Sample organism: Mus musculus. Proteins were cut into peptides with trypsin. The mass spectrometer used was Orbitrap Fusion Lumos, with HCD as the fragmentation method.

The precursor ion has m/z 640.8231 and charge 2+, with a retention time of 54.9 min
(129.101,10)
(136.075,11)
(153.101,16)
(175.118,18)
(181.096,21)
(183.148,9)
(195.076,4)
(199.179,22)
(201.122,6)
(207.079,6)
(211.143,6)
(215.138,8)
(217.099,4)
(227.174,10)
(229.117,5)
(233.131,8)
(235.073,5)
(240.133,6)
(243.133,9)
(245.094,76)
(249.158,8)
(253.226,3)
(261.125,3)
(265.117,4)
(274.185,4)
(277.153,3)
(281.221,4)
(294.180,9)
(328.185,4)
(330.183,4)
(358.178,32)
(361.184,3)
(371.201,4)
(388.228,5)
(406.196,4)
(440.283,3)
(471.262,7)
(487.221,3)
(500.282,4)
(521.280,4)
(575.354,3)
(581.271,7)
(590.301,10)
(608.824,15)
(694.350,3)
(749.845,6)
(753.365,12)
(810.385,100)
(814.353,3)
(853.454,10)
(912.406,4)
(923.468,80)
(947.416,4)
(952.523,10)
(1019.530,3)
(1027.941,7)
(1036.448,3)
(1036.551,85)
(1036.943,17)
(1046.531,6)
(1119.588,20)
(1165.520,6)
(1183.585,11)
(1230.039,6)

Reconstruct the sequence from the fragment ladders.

The precursor has m/z 640.8231 and charge 2+, which gives a neutral mass of 1279.632 Da.

Here is the y series, read from the C-terminus and starting from water plus a proton (19.018):
y1 175.118: +156.100 = R
y2 274.185: +99.067 = V
y3 388.228: +114.043 = N
y ion 590.301: +202.073 = possibly A + M, or D + S
y ion 753.365: +163.064 = Y
y ion 810.385: +57.020 = G
y ion 923.468: +113.083 = L/I
y ion 1036.551: +113.083 = L/I
y ion 1183.585: +147.034 = M(+15.99)
Between the last y ion and the whole peptide (MH+): 97.05 = P

In the b series, reading runs from the N-terminus and begins at a proton (1.007):
b2 245.094: +244.087 = possibly D + E, or M(+15.99) + P
b3 358.178: +113.084 = L/I
b4 471.262: +113.084 = L/I

Combined: PM[+15.9949]LLGY[202.073]NVR. These steps give only the mass of each gap. L stands for leucine or isoleucine, which have the same mass.

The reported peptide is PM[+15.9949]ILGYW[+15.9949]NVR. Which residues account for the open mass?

- W[+15.9949]: calculated 202.074, observed 202.073
Peptide mass: 1279.638 Da (calculated).

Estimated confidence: 90%
Ion assignments: 136.075 -> Imm-Y, 175.118 -> y_1, 181.096 -> b_2-CH4SO, 199.179 -> internal IL-CO, 217.099 -> a_2, 227.174 -> internal IL, 233.131 -> internal M[+15.9949]I-CO, 245.094 -> b_2, 261.125 -> internal M[+15.9949]I, 274.185 -> y_2, 294.180 -> b_3-CH4SO, 330.183 -> a_3, 358.178 -> b_3, 371.201 -> y_3-NH3, 388.228 -> y_3, 471.262 -> b_4, 590.301 -> y_4, 608.824 -> precursor-CH4SO²⁺, 753.365 -> y_5, 810.385 -> y_6, 923.468 -> y_7, 1019.530 -> y_8-NH3, 1036.551 -> y_8, 1119.588 -> y_9-CH4SO, 1183.585 -> y_9